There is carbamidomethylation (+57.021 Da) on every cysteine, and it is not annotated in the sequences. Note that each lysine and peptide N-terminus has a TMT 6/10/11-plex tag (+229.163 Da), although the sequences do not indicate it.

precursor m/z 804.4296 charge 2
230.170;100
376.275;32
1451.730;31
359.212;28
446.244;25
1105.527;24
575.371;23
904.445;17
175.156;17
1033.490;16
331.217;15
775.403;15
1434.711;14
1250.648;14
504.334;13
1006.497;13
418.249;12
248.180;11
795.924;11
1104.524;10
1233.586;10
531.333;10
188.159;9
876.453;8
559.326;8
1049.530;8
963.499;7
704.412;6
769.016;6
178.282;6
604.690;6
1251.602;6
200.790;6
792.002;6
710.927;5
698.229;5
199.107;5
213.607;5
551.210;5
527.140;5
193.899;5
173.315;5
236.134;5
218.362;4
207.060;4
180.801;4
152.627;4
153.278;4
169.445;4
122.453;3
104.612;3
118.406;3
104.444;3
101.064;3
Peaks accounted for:
mz,ion
230.17,cleaved tag
331.22,a1
359.21,b1
376.28,y1
418.25,a2
446.24,b2
504.33,y2
531.33,a3
559.33,b3
575.37,y3
704.41,y4
775.40,b5
876.45,a6
904.45,b6
1033.49,b7
1049.53,y7
1104.52,b8
Candidate sequences:
* ESLSEEEAQK (99%)
Elemental formula: C62[13C]8H116N14[15N]2O26
Share of listed intensity explained: 55%
Cleavages seen: 8 of 9
Species: Mus musculus
Residues the ladder does not order: S4-E5

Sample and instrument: The specimen is from Mus musculus. Sample conditions: strain: C57BL/6J; genotype: wild type. The protease here was trypsin. These spectra were measured on Orbitrap Fusion Lumos.